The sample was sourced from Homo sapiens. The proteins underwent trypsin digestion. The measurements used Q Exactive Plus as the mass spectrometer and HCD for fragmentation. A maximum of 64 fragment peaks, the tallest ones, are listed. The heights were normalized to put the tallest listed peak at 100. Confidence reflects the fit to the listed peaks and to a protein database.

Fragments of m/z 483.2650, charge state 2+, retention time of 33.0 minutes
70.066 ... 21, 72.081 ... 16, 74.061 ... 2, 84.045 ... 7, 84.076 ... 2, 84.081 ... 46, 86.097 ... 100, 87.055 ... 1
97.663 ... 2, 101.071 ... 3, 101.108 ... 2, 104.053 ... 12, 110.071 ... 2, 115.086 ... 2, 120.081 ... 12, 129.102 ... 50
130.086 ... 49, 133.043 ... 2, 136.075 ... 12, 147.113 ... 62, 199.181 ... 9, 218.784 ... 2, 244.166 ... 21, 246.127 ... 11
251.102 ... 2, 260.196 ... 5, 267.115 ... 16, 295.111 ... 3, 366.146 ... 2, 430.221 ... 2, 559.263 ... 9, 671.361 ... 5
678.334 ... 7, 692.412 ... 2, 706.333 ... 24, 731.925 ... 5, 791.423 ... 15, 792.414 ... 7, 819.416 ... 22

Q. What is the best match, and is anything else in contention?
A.
1. C[Carbamidomethyl]IREFLK (98%)

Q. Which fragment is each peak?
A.
| m/z | ion |
|---|---|
| 84.045 | E-H2O immonium |
| 84.081 | K-NH3 immonium |
| 86.097 | L/I immonium |
| 101.108 | K immonium |
| 120.081 | F immonium |
| 129.102 | y1-H2O |
| 130.086 | y1-NH3 |
| 133.043 | a1 |
| 147.113 | y1 |
| 246.127 | a2 |
| 260.196 | y2 |
| 430.221 | b3 |
| 559.263 | b4 |
| 678.334 | a5 |
| 692.412 | y5 |
| 706.333 | b5 |
| 791.423 | a6 |
| 819.416 | b6 |

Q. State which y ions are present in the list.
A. y1, y2 and y5.

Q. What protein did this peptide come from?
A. DNA-dependent protein kinase catalytic subunit (PRKDC, P78527), residues 1032 to 1038.